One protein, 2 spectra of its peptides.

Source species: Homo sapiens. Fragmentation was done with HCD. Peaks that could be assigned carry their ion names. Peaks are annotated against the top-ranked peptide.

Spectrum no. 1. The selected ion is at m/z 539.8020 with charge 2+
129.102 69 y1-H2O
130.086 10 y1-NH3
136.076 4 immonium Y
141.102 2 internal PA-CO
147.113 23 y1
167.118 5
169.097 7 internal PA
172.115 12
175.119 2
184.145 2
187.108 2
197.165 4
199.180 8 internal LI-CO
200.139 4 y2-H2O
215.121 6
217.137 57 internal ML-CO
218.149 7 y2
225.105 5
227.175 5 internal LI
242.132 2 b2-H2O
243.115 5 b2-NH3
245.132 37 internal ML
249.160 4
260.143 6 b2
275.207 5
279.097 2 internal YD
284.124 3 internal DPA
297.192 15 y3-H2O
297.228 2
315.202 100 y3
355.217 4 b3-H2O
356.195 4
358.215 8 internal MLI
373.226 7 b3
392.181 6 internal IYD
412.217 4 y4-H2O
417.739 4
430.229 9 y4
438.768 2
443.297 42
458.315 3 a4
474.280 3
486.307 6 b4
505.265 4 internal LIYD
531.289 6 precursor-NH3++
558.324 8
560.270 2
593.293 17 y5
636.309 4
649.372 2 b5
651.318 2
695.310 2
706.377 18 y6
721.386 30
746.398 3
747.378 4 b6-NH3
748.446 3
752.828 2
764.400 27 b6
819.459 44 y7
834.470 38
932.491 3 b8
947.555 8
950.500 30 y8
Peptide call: KMLIYDPAK
Assignment confidence: near certain
Other possibilities: none close

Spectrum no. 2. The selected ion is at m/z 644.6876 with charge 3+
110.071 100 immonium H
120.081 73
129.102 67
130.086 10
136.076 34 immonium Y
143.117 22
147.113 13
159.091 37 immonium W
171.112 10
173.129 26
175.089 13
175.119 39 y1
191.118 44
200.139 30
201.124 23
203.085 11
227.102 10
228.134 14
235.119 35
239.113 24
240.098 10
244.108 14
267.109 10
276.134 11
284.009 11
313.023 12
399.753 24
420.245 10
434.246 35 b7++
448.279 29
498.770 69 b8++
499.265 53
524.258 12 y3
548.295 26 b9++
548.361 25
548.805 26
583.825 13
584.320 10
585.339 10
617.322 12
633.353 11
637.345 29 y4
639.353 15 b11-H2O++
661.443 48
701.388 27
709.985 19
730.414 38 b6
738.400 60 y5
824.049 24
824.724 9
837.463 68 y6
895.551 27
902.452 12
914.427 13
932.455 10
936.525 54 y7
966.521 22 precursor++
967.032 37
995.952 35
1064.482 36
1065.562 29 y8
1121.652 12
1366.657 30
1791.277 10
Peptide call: PIRVYTHEVVTLWYR
Assignment confidence: near certain
Other possibilities: none close

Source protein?
Cyclin-dependent kinase 1 (CDK1, P06493).

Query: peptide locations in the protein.
PIRVYTHEVVTLWYR (156-170), KMLIYDPAK (266-274).

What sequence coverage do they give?
24/297 residues (8%).